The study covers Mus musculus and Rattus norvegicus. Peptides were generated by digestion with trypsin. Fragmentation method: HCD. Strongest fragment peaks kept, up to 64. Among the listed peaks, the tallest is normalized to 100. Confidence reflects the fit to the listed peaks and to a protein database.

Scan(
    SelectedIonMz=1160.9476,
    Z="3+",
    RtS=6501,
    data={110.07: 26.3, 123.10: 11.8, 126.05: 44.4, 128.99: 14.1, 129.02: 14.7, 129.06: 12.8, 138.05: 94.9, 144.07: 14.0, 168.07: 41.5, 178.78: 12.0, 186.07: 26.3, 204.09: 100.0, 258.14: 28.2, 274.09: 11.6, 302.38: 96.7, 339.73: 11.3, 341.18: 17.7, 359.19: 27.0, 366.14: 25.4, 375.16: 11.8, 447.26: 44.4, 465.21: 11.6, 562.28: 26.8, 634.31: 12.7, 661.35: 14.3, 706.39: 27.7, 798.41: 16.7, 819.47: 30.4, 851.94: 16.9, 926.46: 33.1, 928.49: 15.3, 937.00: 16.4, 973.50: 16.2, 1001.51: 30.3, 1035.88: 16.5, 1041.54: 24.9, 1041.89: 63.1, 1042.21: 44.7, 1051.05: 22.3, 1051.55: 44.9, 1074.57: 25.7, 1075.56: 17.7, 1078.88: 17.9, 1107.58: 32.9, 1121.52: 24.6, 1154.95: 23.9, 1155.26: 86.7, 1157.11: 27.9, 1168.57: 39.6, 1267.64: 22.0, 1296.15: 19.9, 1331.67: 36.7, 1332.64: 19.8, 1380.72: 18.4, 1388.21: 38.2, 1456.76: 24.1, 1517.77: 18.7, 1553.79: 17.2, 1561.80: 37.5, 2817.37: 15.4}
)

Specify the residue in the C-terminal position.
Lysine, i.e. K.

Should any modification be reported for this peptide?
No modification to report.

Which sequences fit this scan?
SGLTPLHLAAQEDRVNVAEVLVNQGAHVDAQTK, firm, 99%

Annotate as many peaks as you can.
{"y_4": 447.26, "y_5 +D": 562.28, "y_6 +V": 661.35, "y_7 +H": 798.41, "y_9 +GA": 926.46, "y_11 +NQ": 1168.57, "y_12 +V": 1267.64, "y_12²⁺": 634.31, "y_13 +L": 1380.72, "y_20²⁺": 1074.57, "y_24²⁺": 1296.15, "y_25²⁺ +A": 1331.67, "y_26²⁺ +L": 1388.21, "y_27²⁺ +H": 1456.76, "y_29²⁺ +PL": 1561.80, "b_3 +SGL": 258.14, "b_4 +T": 359.19, "b_7 +PLH": 706.39, "b_8 +L": 819.47, "b_16²⁺": 851.94, "b_18²⁺ +VA": 937.00, "b_19²⁺ +E": 1001.51, "b_20²⁺ +V": 1051.05, "b_21²⁺ +L": 1107.58, "b_22²⁺ +V": 1157.11, "b_29²⁺": 1517.77, "b_4-H2O": 341.18, "b_18-NH3²⁺": 928.49, "p-H2O³⁺": 1154.95, "p-NH3³⁺": 1155.26, "internal GA": 129.06, "imm(H)": 110.07, "b_20²⁺+i": 1051.55}

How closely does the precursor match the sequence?
Theoretical m/z = 1160.9446, thus error = +2.5 ppm.